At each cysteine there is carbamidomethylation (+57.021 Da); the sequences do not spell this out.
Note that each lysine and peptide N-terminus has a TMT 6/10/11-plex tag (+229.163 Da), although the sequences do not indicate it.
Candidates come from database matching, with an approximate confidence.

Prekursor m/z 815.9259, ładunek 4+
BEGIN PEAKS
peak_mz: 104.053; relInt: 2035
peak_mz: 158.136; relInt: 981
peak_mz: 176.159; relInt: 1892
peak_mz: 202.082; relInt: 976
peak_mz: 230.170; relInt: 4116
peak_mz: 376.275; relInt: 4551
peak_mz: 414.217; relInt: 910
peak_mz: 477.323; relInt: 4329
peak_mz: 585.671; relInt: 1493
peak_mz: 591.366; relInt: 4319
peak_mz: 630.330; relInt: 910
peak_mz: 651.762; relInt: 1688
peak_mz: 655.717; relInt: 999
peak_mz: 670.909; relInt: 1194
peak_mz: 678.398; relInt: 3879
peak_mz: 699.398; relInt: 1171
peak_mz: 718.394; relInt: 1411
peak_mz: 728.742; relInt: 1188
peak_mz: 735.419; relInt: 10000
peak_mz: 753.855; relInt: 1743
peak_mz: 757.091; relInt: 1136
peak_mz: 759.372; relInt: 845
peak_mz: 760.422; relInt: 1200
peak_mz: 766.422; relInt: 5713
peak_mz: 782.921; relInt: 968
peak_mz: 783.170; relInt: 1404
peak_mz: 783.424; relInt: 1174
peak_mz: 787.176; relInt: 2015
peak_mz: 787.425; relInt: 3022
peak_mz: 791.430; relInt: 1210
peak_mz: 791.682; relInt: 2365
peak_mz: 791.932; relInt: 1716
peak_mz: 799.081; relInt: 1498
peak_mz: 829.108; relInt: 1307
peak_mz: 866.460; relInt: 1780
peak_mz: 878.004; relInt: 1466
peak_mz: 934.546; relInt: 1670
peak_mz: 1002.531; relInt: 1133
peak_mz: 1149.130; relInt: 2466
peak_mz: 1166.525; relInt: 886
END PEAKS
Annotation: 376.275 is y1 | 477.323 is y2 | 591.366 is y3 | 678.398 is y4 | 735.419 is y5 | 866.460 is y6 | 799.081 is b14³⁺ | 718.394 is y5-NH3 | 414.217 is b2-H3PO4 | 670.909 is b6-H3PO4²⁺ | 878.004 is b9-H3PO4²⁺ | 934.546 is b10-H3PO4²⁺ | 1149.130 is b14-H3PO4²⁺ | 791.430 is p-H3PO4⁴⁺ | 202.082 is int SN | 104.053 is immonium M | 230.170 is tag ion | 791.682 is p-H3PO4⁴⁺ M+1 | 791.932 is p-H3PO4⁴⁺ M+2
Possible peptides:
- S[Phospho]DKKPDREEIPMSNMGSNTK [very high]
Modified residues: phosphorylation on S1; Formula: C123[13C]16H235N32[15N]4O46PS2; Calculated monoisotopic mass: 3259.6753 Da; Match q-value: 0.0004; Protein: Catenin delta 1 (Ctnnd1, A0ABK0LIE1); Residues: 879-898; Taxon: Rattus norvegicus; Order not shown by the fragments: S1-N14

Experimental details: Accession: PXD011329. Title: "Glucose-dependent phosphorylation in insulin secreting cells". organism=Rattus norvegicus. Protease for the digest: trypsin. The instrument was LTQ Orbitrap Elite.